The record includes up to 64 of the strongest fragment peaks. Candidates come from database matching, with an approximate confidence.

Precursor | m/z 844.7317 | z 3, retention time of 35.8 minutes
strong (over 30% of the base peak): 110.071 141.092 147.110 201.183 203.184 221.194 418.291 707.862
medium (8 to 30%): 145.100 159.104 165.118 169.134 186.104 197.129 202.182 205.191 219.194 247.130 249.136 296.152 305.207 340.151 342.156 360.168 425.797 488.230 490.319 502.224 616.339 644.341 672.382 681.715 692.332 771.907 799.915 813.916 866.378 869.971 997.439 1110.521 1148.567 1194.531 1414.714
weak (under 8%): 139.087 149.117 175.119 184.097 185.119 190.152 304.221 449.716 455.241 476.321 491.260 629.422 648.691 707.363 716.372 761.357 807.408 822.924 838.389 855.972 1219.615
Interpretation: (+304.21)-EEEC(+71.04)HFYAGGQVYPGEVSR (prob. 40%); else other (prob. 60%)
Precursor neutral mass: 2531.173 Da
Fragment annotation:
110.071: H immonium
175.119: y1+
502.224: b5++
644.341: y6+
692.332: b3+
807.408: y7+
838.389: a4+
866.378: b4+
1148.567: y11+
1219.615: y12+

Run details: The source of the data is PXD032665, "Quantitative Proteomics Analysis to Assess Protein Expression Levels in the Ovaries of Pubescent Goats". The sample derives from Capra hircus. Experimental condition: strain: Anhui white goat; material: ovary; itraq mix: prepubertal and pubertal ovaries. Proteins were digested with trypsin. The peptides were measured on Q Exactive HF.